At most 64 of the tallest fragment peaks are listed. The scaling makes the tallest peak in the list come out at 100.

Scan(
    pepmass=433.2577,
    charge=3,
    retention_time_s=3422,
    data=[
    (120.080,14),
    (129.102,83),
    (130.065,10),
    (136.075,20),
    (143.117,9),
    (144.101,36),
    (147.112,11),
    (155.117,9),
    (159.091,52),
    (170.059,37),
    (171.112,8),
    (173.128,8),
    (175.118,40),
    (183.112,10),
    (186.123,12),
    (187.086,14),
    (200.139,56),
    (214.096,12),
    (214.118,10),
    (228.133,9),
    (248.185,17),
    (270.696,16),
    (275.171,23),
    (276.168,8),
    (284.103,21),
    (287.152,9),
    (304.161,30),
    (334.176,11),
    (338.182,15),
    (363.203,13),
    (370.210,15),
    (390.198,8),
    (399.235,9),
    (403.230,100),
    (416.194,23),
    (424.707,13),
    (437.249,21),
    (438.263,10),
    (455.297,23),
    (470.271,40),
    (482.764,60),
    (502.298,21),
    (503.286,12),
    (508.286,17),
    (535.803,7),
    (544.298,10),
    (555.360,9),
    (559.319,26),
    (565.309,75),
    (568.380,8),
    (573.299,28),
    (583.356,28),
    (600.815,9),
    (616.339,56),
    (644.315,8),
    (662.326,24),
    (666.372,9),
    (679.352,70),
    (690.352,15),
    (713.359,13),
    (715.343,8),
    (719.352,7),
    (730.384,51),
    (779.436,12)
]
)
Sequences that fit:
  LKNVINGGVVER, 99%
Mass error: -0.1 ppm
Share of listed intensity explained: 27%
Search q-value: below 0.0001
Neutral mass: 1296.751 Da
Explained peaks:
y3	403.230
y6	616.339
y7	730.384
y1	175.118
y2	304.161
y5	559.319
b4	455.297
y4	502.298
y7-NH3	713.359
b8-NH3	779.436
internal-GGV	214.118
b5	568.380

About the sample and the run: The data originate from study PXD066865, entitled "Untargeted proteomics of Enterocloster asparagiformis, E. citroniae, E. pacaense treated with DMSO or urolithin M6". Sample conditions: material: cell lysate; treatment: vehicle (DMSO); time: 4 h. Proteins were cut into peptides with trypsin. Instrument of acquisition: Orbitrap Fusion.